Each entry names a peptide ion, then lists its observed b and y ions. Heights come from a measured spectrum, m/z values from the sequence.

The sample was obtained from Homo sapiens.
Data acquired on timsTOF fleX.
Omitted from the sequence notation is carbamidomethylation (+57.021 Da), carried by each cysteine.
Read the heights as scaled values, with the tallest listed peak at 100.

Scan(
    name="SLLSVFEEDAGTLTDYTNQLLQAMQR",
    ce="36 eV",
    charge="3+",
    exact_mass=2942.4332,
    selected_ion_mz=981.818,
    peakList={303.18: (76, "y2"), 434.22: (68, "y3"), 505.26: (90, "y4"), 633.31: (100, "y5"), 683.35: (77, "y11²⁺"), 746.40: (77, "y6"), 776.42: (63, "b7"), 791.39: (77, "y13²⁺"), 859.48: (61, "y7"), 898.45: (80, "y15²⁺"), 926.96: (51, "y16²⁺"), 962.48: (89, "y17²⁺"), 1020.49: (96, "b9"), 1084.52: (87, "y19²⁺"), 1101.58: (34, "y9"), 1148.55: (52, "b11"), 1149.04: (83, "y20²⁺")}
)

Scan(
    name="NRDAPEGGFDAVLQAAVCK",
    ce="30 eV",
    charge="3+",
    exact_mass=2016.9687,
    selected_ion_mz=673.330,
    peakList={307.14: (43, "y2"), 370.67: (46, "b7²⁺"), 395.22: (20, "y7²⁺"), 399.18: (76, "b8²⁺"), 406.21: (66, "y3"), 457.22: (43, "b4"), 472.71: (63, "b9²⁺"), 477.25: (52, "y4"), 530.23: (66, "b10²⁺"), 548.29: (76, "y5"), 554.27: (59, "b5"), 565.75: (43, "b11²⁺"), 615.28: (59, "b12²⁺"), 671.82: (96, "b13²⁺"), 676.34: (75, "y6"), 683.31: (48, "b6"), 735.85: (52, "b14²⁺"), 740.33: (39, "b7"), 771.37: (27, "b15²⁺"), 781.39: (48, "y15²⁺"), 789.43: (100, "y7"), 797.35: (35, "b8"), 806.89: (36, "b16²⁺"), 856.42: (81, "b17²⁺"), 888.50: (60, "y8"), 944.42: (25, "b9"), 959.53: (49, "y9"), 1059.45: (53, "b10"), 1074.56: (35, "y10"), 1130.49: (20, "b11"), 1221.63: (30, "y11"), 1229.55: (49, "b12"), 1342.64: (9, "b13"), 1632.81: (7, "y16")}
)

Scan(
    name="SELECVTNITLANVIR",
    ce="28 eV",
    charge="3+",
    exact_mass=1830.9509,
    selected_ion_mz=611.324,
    peakList={501.31: (63, "y4"), 572.35: (81, "y5"), 619.24: (30, "b5"), 685.44: (34, "y6"), 718.31: (59, "b6"), 786.48: (100, "y7"), 819.36: (56, "b7"), 933.40: (53, "b8"), 1013.61: (62, "y9"), 1114.66: (55, "y10"), 1445.69: (10, "b13")}
)

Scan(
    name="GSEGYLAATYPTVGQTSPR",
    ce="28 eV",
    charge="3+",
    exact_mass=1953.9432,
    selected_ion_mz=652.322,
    peakList={460.25: (62, "y4"), 471.75: (83, "y9²⁺"), 553.29: (83, "y10²⁺"), 812.92: (65, "y15²⁺"), 850.39: (81, "b9"), 942.50: (49, "y9"), 1013.46: (42, "b10"), 1105.56: (100, "y10")}
)

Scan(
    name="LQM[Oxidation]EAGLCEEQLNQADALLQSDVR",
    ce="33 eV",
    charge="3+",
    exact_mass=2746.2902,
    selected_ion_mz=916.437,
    peakList={389.19: (77, "b3"), 389.21: (80, "y3"), 476.25: (84, "y4"), 518.23: (47, "b4"), 589.27: (85, "b5"), 604.30: (43, "y5"), 608.32: (100, "y11²⁺"), 717.39: (63, "y6"), 721.88: (94, "y13²⁺"), 759.37: (46, "b7"), 785.91: (79, "y14²⁺"), 830.47: (68, "y7"), 901.51: (60, "y8"), 994.97: (84, "y17²⁺"), 1016.54: (96, "y9"), 1048.44: (56, "b9"), 1051.51: (15, "y18²⁺"), 1087.57: (22, "y10"), 1177.49: (47, "b10"), 1329.68: (54, "y12"), 1418.63: (27, "b12")}
)